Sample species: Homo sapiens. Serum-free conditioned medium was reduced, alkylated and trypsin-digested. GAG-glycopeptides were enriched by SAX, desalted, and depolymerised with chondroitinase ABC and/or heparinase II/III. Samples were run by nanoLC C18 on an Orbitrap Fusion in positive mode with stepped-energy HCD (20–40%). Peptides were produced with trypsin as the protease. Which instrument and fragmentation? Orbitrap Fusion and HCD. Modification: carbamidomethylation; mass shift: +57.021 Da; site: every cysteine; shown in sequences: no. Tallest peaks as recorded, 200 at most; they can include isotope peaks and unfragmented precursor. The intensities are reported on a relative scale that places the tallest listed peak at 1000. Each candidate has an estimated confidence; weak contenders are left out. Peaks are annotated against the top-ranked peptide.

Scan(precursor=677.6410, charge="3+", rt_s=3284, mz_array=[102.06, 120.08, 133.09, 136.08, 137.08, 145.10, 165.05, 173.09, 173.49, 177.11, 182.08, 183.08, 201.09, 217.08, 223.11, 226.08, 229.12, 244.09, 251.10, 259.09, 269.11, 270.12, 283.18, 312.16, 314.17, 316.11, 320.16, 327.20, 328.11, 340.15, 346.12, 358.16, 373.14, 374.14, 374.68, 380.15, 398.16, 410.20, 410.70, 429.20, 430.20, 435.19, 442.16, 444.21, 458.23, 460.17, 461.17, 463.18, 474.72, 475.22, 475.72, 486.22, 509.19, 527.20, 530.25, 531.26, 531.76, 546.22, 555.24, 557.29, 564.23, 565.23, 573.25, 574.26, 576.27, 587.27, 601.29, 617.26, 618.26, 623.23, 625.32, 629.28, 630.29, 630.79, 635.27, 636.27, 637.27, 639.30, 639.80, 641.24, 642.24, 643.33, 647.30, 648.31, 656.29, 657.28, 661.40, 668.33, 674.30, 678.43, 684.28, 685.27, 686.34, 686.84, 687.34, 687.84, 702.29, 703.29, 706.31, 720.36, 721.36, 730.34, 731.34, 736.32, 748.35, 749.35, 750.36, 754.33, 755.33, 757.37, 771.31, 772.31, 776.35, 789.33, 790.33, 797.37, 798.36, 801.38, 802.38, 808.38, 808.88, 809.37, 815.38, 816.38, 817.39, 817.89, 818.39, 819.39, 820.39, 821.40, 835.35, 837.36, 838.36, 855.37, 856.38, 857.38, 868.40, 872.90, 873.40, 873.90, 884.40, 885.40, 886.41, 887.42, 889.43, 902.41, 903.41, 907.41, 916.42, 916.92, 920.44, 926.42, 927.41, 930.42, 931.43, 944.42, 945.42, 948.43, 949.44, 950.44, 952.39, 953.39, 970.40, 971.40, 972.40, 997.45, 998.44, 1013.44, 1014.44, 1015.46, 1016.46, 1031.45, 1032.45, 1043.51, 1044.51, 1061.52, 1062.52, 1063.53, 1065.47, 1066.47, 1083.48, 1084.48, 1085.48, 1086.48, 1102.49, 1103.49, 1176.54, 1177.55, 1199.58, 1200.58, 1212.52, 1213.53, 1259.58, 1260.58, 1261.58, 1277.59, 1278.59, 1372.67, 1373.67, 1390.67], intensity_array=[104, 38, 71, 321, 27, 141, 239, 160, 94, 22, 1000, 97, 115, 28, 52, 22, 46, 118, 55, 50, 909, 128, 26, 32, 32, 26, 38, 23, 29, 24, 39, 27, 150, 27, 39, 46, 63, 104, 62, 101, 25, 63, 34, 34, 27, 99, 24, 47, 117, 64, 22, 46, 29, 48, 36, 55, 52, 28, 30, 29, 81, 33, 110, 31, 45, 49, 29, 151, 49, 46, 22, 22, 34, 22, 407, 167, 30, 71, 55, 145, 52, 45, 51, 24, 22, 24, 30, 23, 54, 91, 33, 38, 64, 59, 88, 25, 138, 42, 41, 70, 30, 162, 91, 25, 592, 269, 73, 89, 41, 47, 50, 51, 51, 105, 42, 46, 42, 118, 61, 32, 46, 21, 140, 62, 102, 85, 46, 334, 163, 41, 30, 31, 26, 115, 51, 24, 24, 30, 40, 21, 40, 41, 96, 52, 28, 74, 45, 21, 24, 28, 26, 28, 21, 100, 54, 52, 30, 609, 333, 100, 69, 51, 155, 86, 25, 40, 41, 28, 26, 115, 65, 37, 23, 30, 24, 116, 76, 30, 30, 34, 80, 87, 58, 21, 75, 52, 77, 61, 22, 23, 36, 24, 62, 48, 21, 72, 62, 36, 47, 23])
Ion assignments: y1 +Y at 182.08, y2 +S at 269.11, y3 +E at 398.16, y4 +E at 527.20, y5 +N at 641.24, y6 +L at 754.33, y7 +T at 855.37, y8 +D at 970.40, y9 +L at 1083.48, y10 +E at 1212.52, b2 +TA at 173.09, b3 +F at 320.16, b4 +D at 435.19, b5 +E at 564.23, b6 +A at 635.27, b7 +I at 748.35, b8 +A at 819.39, b9 +E at 948.43, b10 +L at 1061.52, b11 +D at 1176.54, b12 +T at 1277.59, b13 +L at 1390.67, y2-18 at 251.10, y3-18 at 380.15, y4-18 at 509.19, y5-18 at 623.23, y6-18 at 736.32, y7-18 at 837.36, y8-18 at 952.39, y9-18 at 1065.47, b5-18 at 546.22, b6-18 at 617.26, b7-18 at 730.34, b8-18 at 801.38, b9-18 at 930.42, b10-18 at 1043.51, b12-18 at 1259.58, b13-18 at 1372.67, a2 at 145.10, a7 at 720.36, a9 at 920.44, int. EA at 201.09, int. DT at 217.08, int. NE-18 at 226.08, int. LD at 229.12, int. NE at 244.09, int. EE at 259.09, int. EAI at 314.17, int. DEA at 316.11, int. EES-18 at 328.11, int. ELD-18 at 340.15, int. EES at 346.12, int. ELD at 358.16, int. NEE at 373.14, int. DEAI at 429.20, int. DTLN at 444.21, int. TLNE at 458.23, int. NEES at 460.17, int. AFDE at 463.18, int. LNEE at 486.22, E immonium at 102.06, F immonium at 120.08, Y immonium at 136.08, Y immonium+i at 137.08, y1+i at 183.08, y2+i at 270.12, int. NEE+i at 374.14, int. DEAI+i at 430.20, int. NEES+i at 461.17, b5+i at 565.23, b6-18+i at 618.26, b6+i at 636.27, b6+2i at 637.27, y5+i at 642.24, a7+i at 721.36, b7-18+i at 731.34, b7+i at 749.35, b7+2i at 750.36, y6+i at 755.33, b8-18+i at 802.38, b8+i at 820.39, b8+2i at 821.40, y7-18+i at 838.36, y7+i at 856.38, y7+2i at 857.38, b9-18+i at 931.43, b9+i at 949.44, b9+2i at 950.44, y8-18+i at 953.39, y8+i at 971.40, y8+2i at 972.40, b10-18+i at 1044.51, b10+i at 1062.52, b10+2i at 1063.53, y9-18+i at 1066.47, y9+i at 1084.48, y9+2i at 1085.48, y9+3i at 1086.48, b11+i at 1177.55, y10+i at 1213.53, b12-18+i at 1260.58, b12-18+2i at 1261.58, b12+i at 1278.59, b13-18+i at 1373.67
Top hit: TAFDEAIAELDTLNEESY
Probability correct: 99%
Other possibilities: nothing close
Modifications: none | Elemental formula: C88H131N19O36 | Error: +0.4 ppm | Matched intensity: 69% | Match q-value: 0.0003 | Neutral mass: 2029.901 Da | Specificity: one end was not made by the enzyme